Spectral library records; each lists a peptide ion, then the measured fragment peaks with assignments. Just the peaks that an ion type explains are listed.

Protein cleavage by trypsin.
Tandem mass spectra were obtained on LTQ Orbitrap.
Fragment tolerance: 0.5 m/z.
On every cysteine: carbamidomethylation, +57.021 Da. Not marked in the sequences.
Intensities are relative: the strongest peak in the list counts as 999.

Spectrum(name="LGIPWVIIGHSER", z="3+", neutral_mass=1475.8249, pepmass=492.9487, productMz=np.array([284.27, 381.16, 398.76, 436.40, 597.65, 653.89]), RelativeIntensity=np.array([42, 85, 150, 100, 999, 73]), ann=["b3+", "b4+", "y10+++", "y11+++", "y10++", "y11++"])
Confidence: very likely, 90%

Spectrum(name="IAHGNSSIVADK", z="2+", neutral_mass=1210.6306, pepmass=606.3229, productMz=np.array([304.17, 322.25, 333.38, 432.31, 514.45, 549.93, 597.67, 719.52, 780.44, 833.45, 879.63, 890.39, 891.47, 950.66, 1065.62]), RelativeIntensity=np.array([31, 33, 23, 44, 999, 105, 220, 49, 28, 33, 39, 170, 41, 33, 55]), ann=["b3-H2O+", "b3+", "y3+", "y4+", "y10++", "y11++", "parent-H2O++", "y7+", "b8+", "y8+", "b9+", "y9+", "y9+ M+1", "b10+", "b11+"])
Confidence: near certain, 99%